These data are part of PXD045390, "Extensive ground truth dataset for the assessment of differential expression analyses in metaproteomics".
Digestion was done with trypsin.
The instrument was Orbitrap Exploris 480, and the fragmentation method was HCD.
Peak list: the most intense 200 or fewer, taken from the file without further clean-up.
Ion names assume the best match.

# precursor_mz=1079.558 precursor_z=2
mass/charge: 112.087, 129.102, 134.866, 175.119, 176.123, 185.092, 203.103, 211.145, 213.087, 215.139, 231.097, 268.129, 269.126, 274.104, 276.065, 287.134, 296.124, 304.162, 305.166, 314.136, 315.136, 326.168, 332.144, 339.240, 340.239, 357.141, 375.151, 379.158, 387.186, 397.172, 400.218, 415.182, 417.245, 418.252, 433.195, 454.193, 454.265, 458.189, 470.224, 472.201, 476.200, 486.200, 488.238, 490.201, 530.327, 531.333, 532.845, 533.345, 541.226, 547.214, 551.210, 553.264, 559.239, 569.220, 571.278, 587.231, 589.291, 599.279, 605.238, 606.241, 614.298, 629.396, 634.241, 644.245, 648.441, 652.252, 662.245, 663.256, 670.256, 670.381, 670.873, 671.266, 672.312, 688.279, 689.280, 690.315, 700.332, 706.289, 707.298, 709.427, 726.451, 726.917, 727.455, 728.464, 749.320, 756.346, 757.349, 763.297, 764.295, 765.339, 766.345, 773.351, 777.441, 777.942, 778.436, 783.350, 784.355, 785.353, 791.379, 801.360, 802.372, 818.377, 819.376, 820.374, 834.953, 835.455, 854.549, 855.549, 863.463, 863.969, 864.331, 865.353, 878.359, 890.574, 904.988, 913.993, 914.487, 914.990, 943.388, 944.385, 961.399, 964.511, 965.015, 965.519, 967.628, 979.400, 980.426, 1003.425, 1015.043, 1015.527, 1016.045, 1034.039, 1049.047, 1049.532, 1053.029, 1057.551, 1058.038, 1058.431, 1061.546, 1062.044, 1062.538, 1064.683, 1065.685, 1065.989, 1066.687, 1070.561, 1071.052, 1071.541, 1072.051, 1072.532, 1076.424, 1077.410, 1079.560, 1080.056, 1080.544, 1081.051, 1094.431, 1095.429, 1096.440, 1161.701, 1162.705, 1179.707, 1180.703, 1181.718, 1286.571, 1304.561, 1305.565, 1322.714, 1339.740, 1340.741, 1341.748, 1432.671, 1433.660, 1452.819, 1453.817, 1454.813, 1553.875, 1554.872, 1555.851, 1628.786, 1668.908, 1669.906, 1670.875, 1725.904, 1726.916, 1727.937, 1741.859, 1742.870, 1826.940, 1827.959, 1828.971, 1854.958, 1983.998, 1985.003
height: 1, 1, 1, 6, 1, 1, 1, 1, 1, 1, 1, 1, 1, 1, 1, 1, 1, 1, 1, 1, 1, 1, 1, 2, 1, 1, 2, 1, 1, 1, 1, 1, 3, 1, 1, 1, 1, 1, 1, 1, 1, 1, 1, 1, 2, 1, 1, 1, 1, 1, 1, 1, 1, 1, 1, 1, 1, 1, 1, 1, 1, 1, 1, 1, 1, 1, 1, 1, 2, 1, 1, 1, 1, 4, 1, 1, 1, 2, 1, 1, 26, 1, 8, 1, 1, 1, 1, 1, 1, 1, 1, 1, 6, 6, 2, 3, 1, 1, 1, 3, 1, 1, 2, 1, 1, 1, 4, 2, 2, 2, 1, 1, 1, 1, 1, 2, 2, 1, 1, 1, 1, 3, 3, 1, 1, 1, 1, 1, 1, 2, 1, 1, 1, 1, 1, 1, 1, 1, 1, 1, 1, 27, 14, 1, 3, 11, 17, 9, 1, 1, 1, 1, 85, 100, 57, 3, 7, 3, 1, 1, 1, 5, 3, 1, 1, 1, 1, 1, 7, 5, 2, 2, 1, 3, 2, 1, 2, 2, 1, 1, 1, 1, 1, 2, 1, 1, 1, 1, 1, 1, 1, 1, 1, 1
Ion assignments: 1080.06 [parent(2+) iso1] | 1079.56 [parent(2+)] | 1064.68 [y9] | 726.45 [y6] | 1071.05 [parent-NH3(2+)] | 1065.69 [y9 iso1] | 1070.56 [parent-H2O(2+)] | 727.46 [y6 iso1] | 1339.74 [y11] | 1094.43 [b10] | 175.12 [y1] | 777.94 [y13(2+) iso1] | 777.44 [y13(2+)] | 1340.74 [y11 iso1] | 1179.71 [y10] | 688.28 [b7-H2O] | 854.55 [y7] | 1095.43 [b10 iso1] | 417.25 [y3] | 965.02 [y17(2+) iso1] | 1066.69 [y9 iso2] | 1180.70 [y10 iso1] | 1452.82 [y12] | 964.51 [y17(2+)] | 801.36 [b8-H2O] | 913.99 [y16(2+)] | 819.38 [b8] | 914.49 [y16(2+) iso1] | 1453.82 [y12 iso1] | 706.29 [b7] | 1553.88 [y13] | 530.33 [y4] | 863.46 [y15(2+)] | 863.97 [y15(2+) iso1] | 1341.75 [y11 iso2] | 1725.90 [y15] | 339.24 [internal PLK] | 1554.87 [y13 iso1] | 1432.67 [b13] | 855.55 [y7 iso1] | 375.15 [internal TTGD] | 415.18 [b4-H2O] | 1304.56 [b12] | 304.16 [y2] | 605.24 [b6] | 1726.92 [y15 iso1] | 965.52 [y17(2+) iso2] | 314.14 [b3-H2O] | 1076.42 [b10-H2O] | 587.23 [b6-H2O] | 1985.00 [b18 iso1] | 689.28 [b7-H2O iso1] | 728.46 [y6 iso2] | 1015.04 [y18(2+)] | 726.92 [y12(2+)] | 914.99 [y16(2+) iso2] | 961.40 [b9-H2O] | 979.40 [b9] | 1668.91 [y14] | 1669.91 [y14 iso1] | 274.10 [internal TGD] | 1742.87 [b16 iso1] | 1741.86 [b16] | 1305.57 [b12 iso1] | 834.95 [y14(2+)] | 820.37 [b8 iso1] | 532.85 [y9(2+)] | 1322.71 [y11-NH3] | 835.46 [y14(2+) iso1] | 231.10 [b2] | 629.40 [y5] | 472.20 [b5-H2O] | 400.22 [y3-NH3] | 791.38 [a8] | 486.20 [internal LC(cam)DP] | 213.09 [b2-H2O] | 1984.00 [b18] | 203.10 [a2] | 606.24 [b6 iso1] | 1096.44 [b10 iso2] | 670.38 [y11(2+)] | 1286.57 [b12-H2O] | 967.63 [y8] | 1162.71 [y10-H2O iso1] | 418.25 [y3 iso1] | 1854.96 [b17] | 387.19 [internal GDTL] | 531.33 [y4 iso1] | 707.30 [b7 iso1] | 112.09 [imm(R-NH3)] | 709.43 [y6-NH3] | 1454.81 [y12 iso2] | 1628.79 [b15] | 1161.70 [y10-H2O] | 454.27 [internal DPLK] | 648.44 [internal PLKPVI] | 533.35 [y9(2+) iso1] | 276.07 [internal C(cam)D] | 756.35 [b14-H2O(2+)] | 176.12 [y1 iso1] | 315.14 [b3-H2O iso1] | 326.17 [internal DPL] | 332.14 [b3] | 305.17 [y2 iso1] | 211.15 [internal PL] | 287.13 [y2-NH3] | 904.99 [y16-H2O(2+)] | 433.20 [b4] | 215.14 [internal TL]
Candidates:
1. ETTTGDTLC(cam)DPLKPVILER, probability 0.99
Formula: C92H156N24O33S | Explained intensity: 79% | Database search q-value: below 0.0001 | Neutral mass: 2157.101 Da